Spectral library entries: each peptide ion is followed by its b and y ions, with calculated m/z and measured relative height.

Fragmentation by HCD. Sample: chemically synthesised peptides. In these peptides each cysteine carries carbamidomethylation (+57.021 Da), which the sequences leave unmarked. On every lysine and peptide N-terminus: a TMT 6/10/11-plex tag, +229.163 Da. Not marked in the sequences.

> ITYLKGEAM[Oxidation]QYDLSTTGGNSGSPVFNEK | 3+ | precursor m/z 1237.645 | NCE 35
| 343.2543 | 330 | (b1)
| 376.2757 | 470 | (y1)
| 444.3019 | 130 | (b2)
| 481.7791 | 80 | (y6^2)
| 505.3183 | 200 | (y2)
| 539.3572 | 100 | (b5^2)
| 567.8680 | 60 | (b6^2)
| 607.3653 | 190 | (b3)
| 619.3613 | 480 | (y3)
| 632.3893 | 230 | (b7^2)
| 667.9078 | 250 | (b8^2)
| 720.4493 | 150 | (b4)
| 741.4255 | 110 | (b9^2)
| 766.4297 | 639 | (y4)
| 805.4548 | 220 | (b10^2)
| 865.4981 | 90 | (y5)
| 886.9865 | 120 | (b11^2)
| 944.4999 | 470 | (b12^2)
| 962.5508 | 999 | (y6)
| 1001.0420 | 170 | (b13^2)
| 1044.5580 | 160 | (b14^2)
| 1049.5829 | 180 | (y7)
| 1077.7073 | 170 | (b5)
| 1095.0819 | 40 | (b15^2)
| 1106.6044 | 300 | (y8)
| 1134.7288 | 30 | (b6)
| 1193.6364 | 290 | (y9)
| 1202.6272 | 40 | (b18^2)
| 1263.7712 | 140 | (b7)
| 1307.6793 | 110 | (y10)
| 1334.8083 | 110 | (b8)
| 1364.7008 | 120 | (y11)
| 1421.7222 | 250 | (y12)
| 1423.7178 | 50 | (b23^2)
| 1522.7699 | 120 | (y13)
| 1623.8176 | 60 | (y14)
| 1710.8496 | 90 | (y15)
| 1823.9337 | 60 | (y16)

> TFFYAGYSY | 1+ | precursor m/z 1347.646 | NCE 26
| 269.1132 | 20 | (y2)
| 331.2179 | 130 | (b1)
| 478.2863 | 250 | (b2)
| 625.3547 | 579 | (b3)
| 723.2985 | 30 | (y6)
| 788.4180 | 859 | (b4)
| 859.4551 | 889 | (b5)
| 916.4766 | 649 | (b6)
| 1079.5399 | 999 | (b7)
| 1166.5720 | 609 | (b8)

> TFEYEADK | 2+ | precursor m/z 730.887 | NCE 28
| 331.2179 | 290 | (b1)
| 376.2757 | 999 | (y1)
| 478.2863 | 160 | (b2)
| 491.3027 | 90 | (y2)
| 562.3398 | 250 | (y3)
| 607.3289 | 360 | (b3)
| 691.3824 | 150 | (y4)
| 770.3922 | 120 | (b4)
| 854.4457 | 280 | (y5)
| 899.4348 | 190 | (b5)
| 970.4719 | 80 | (b6)
| 983.4883 | 120 | (y6)
| 1085.4989 | 460 | (b7)
| 1130.5568 | 170 | (y7)